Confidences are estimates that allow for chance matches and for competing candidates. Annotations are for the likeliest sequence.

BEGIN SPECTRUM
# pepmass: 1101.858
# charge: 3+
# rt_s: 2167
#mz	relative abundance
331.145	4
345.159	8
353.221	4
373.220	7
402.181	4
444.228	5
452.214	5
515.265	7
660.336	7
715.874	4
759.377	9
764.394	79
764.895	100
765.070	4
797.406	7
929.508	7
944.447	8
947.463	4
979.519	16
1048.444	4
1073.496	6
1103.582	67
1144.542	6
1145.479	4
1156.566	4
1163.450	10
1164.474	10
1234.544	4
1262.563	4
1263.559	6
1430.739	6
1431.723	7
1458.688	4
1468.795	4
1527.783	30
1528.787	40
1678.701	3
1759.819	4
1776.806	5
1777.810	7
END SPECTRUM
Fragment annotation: y3+ (373.22), y6+ (660.34), y9+ (929.51), y13+ (1430.74), y13++ (715.87), y14+ (1527.78), y14++ (764.39), b3+ (345.16), b4+ (444.23), b5+ (515.27), b7+ (759.38), b9+ (947.46), b12+ (1262.56), b17+ (1776.81), int. C[Carbamidomethyl]VA (331.15), int. PPQE (452.21), y14++ isotope (764.90), b12+ isotope (1263.56), y14+ isotope (1528.79), b17+ isotope (1777.81)
Possible peptides:
  ALC[Carbamidomethyl]VAPFGMEEGTQADVPPQEFGLVTGEPTR (prob. 0.90)
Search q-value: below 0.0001 | Species: Myxococcus xanthus

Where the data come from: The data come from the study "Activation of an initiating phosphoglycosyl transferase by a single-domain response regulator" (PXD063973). This sample is of Myxococcus xanthus DK 1622 origin. Cells grown exponentially in 1% CTT broth; whole-cell SLS lysis, trypsin digest and DIA, or biotin labelling, streptavidin pull-down and on-bead digest with DDA; nanoLC C18, Orbitrap Exploris 480, HCD. The sample: strain: DK1622 background; material: cells. The proteins had been digested by trypsin. Instrument used: Orbitrap Exploris 480. Fragmentation used: HCD.